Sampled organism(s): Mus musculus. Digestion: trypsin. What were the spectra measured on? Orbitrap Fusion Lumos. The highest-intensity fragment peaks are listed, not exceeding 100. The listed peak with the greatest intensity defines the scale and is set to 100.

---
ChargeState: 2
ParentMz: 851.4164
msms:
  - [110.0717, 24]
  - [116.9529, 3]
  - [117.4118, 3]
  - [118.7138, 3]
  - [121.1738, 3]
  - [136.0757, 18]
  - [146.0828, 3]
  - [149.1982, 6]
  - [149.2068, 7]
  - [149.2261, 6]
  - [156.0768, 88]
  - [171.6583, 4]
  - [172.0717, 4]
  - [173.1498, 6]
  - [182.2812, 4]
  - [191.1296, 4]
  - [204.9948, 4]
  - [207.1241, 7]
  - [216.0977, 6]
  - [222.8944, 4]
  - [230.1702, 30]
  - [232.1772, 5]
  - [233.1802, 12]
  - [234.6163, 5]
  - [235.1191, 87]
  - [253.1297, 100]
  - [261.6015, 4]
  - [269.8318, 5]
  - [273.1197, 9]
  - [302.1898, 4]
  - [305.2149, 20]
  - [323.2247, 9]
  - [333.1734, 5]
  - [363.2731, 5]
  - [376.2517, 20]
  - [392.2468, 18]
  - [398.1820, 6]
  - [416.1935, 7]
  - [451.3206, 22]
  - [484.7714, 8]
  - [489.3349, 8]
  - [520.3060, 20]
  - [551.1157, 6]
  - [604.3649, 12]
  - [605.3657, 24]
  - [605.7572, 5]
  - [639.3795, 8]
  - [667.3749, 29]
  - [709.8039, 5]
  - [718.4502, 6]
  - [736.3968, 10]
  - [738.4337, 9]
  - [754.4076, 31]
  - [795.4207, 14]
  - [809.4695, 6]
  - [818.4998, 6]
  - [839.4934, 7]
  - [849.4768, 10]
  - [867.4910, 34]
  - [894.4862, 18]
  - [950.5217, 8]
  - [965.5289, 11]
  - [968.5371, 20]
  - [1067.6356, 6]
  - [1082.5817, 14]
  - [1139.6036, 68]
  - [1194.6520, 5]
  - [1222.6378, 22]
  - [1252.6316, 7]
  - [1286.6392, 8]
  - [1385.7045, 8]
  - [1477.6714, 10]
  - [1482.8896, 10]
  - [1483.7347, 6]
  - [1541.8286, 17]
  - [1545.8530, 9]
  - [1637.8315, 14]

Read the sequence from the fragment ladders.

A precursor at m/z 851.4164 with charge 2+ means a neutral mass of 1700.818 Da.

y ions, from the C-terminus, starting at water plus a proton (19.018):
y1 156.0768: +137.0590 = H
y2 253.1297: +97.0529 = P
y3 416.1935: +163.0638 = Y
From: last y ion; to: whole peptide (MH+); difference: 1285.63 = a stretch of undetermined residues

b ladder, starting at 1.007 for a proton, read from the N-terminus:
b1 392.2468: +391.2395 = S with the terminal +304.21
b2 520.3060: +128.0592 = Q
b3 667.3749: +147.0689 = F
b4 754.4076: +87.0327 = S
b5 867.4910: +113.0834 = L/I
b6 968.5371: +101.0461 = T
b7 1082.5817: +114.0446 = N
b8 1139.6036: +57.0219 = G
b9 1286.6392: +147.0356 = M(+15.99)
Interval from the last b ion to the full peptide (MH+ less H2O): 397.18 = a stretch of undetermined residues

Match: [TMTpro]-SQFSLTNGM[Oxidation]YPH, calculated mass 1700.815 Da. The mass differences alone cannot distinguish L from I.

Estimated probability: 0.99
Marked peaks: [(110.0717, "imm(H)"), (136.0757, "imm(Y)"), (156.0768, "y1"), (172.0717, "int NG"), (216.0977, "int TN"), (235.1191, "y2-H2O"), (253.1297, "y2"), (273.1197, "int TNG"), (305.2149, "whole tag"), (392.2468, "b1"), (398.1820, "y3-H2O"), (416.1935, "y3"), (520.3060, "b2"), (639.3795, "a3"), (667.3749, "b3"), (736.3968, "b4-H2O"), (754.4076, "b4"), (839.4934, "a5"), (849.4768, "b5-H2O"), (867.4910, "b5"), (950.5217, "b6-H2O"), (968.5371, "b6"), (1082.5817, "b7"), (1139.6036, "b8"), (1222.6378, "b9-CH4SO"), (1286.6392, "b9"), (1385.7045, "b10-CH4SO")]